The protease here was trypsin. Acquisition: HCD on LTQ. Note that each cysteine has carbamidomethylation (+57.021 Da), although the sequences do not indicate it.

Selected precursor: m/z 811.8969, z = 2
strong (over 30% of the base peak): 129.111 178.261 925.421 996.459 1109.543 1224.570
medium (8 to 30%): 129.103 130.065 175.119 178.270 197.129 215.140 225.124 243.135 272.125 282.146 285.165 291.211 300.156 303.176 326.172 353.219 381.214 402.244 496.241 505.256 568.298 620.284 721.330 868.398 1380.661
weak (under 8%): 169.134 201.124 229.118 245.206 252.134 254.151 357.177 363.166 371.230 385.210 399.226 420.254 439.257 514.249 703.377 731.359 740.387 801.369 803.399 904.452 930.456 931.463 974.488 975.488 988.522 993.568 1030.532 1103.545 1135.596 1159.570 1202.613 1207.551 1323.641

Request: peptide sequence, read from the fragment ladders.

Precursor: m/z 811.8969; charge: 2+; neutral mass: 1621.779 Da.

The y-ion series, read from the C-terminus, with a start of 19.018 (water plus a proton):
y1 175.119: +156.101 = R
y2 303.176: +128.057 = Q
y4 505.256: +202.080 = a gap, perhaps A + M, or T + T
y5 620.284: +115.028 = D
y6 721.330: +101.046 = T
y7 868.398: +147.068 = F
y8 925.421: +57.023 = G
y9 996.459: +71.038 = A
y10 1109.543: +113.084 = L/I
y11 1224.570: +115.027 = D
y12 1323.641: +99.071 = V
y13 1380.661: +57.020 = G
Between the last y ion and the whole peptide (MH+): 242.13 = a gap, perhaps E + L/I, or K + N

b series, reading in from the N-terminus, initial value a proton (1.007):
b2 243.135: +242.128 = a gap, perhaps E + L/I, or K + N
b3 300.156: +57.021 = G
b4 399.226: +99.070 = V
b5 514.249: +115.023 = D

From these steps alone: <gap 242.128>GVDLAGFTD<gap 202.080>QR. Mass does not tell L from I, so L stands for either.

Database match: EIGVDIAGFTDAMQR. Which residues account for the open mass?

242.128 = EI (calculated 242.127)
202.080 = AM (calculated 202.078)
The peptide's calculated mass is 1621.777 Da.

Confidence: confident
Annotation:
mz,ion
175.119,y1
201.124,DI-28 internal
215.140,a2
225.124,b2-18
229.118,DI internal
243.135,b2
272.125,GVD internal
282.146,b3-18
300.156,b3
303.176,y2
357.177,DIAG internal
371.230,a4
381.214,b4-18
385.210,IGVD internal
399.226,b4
496.241,b5-18
505.256,y4
514.249,b5
620.284,y5
721.330,y6
868.398,y7
925.421,y8
996.459,y9
1109.543,y10
1207.551,y11-17
1224.570,y11
1323.641,y12
1380.661,y13